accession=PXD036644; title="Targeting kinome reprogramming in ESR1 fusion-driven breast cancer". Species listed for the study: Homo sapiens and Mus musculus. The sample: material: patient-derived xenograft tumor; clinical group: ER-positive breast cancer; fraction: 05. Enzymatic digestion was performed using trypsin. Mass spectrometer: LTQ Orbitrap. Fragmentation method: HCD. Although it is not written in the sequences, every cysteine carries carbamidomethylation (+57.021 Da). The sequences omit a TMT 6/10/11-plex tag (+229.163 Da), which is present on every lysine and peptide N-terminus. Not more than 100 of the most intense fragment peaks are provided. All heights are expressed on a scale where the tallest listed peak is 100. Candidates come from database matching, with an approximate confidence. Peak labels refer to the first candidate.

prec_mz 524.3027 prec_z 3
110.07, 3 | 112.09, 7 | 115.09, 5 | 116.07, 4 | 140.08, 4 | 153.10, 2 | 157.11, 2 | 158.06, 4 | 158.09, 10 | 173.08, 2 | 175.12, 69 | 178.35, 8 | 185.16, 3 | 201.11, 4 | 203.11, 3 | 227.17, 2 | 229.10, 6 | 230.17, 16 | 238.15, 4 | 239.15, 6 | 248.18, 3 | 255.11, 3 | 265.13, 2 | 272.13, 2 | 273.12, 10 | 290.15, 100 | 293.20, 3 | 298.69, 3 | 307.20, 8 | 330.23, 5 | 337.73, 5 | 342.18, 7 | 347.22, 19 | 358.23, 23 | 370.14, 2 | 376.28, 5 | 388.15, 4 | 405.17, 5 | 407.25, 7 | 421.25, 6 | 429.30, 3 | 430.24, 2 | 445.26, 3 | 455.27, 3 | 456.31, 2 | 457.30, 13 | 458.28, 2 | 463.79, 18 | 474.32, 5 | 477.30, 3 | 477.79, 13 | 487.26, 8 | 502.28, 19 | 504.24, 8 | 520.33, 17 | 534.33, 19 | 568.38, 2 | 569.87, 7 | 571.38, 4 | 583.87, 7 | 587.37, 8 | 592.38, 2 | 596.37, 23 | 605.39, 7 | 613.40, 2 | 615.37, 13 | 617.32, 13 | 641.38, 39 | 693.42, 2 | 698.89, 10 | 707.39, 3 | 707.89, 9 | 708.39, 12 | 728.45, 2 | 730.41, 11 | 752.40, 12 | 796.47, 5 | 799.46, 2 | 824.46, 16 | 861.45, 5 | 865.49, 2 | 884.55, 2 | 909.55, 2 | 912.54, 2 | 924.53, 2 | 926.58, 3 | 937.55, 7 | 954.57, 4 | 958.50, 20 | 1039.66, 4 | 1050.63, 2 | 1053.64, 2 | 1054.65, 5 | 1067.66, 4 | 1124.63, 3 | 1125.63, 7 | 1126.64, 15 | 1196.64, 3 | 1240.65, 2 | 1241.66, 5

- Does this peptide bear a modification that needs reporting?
  The answer is no.

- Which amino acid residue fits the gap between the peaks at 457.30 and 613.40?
  The residue mass of arginine (R) is 156.10, which matches the gap of 156.10.

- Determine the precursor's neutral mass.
  1569.886 Da = 3 × (m/z − 1.00728).

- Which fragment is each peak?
  112.09	immonium R-NH3
157.11	y1-H2O
158.09	y1-NH3
175.12	y1
201.11	int(PM-CO)
227.17	int(LL)
229.10	int(PM)
230.17	tag ion
272.13	y2-H2O
273.12	y2-NH3
290.15	y2
298.69	b3-NH3^2
307.20	b3^2
330.23	a1
342.18	int(PML)
347.22	b4-NH3^2
358.23	b1
388.15	y3-NH3
405.17	y3
421.25	b5^2
429.30	a2
455.27	int(PMLL)
457.30	b2
477.79	b6^2
504.24	y4
534.33	b7^2
583.87	b8^2
596.37	b3-NH3
613.40	b3
617.32	y5
641.38	b9^2
693.42	b4-NH3
698.89	b10^2
730.41	y6
824.46	b5-NH3
861.45	y7
926.58	a6
937.55	b6-NH3
954.57	b6
958.50	y8
1039.66	a7
1050.63	b7-NH3
1067.66	b7
1196.64	y10-NH3

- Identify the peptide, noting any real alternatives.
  {"QVRPMLLVDDR": "99%"}

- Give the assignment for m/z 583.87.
  The signal at m/z 583.87 corresponds to b8^2, namely the first 8 residues (QVRPMLLV), charge 2+.

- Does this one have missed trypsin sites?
  Missed cleavages: none.

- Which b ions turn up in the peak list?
  b1, b2, b3, b5, b6, b7, b8, b9 and b10.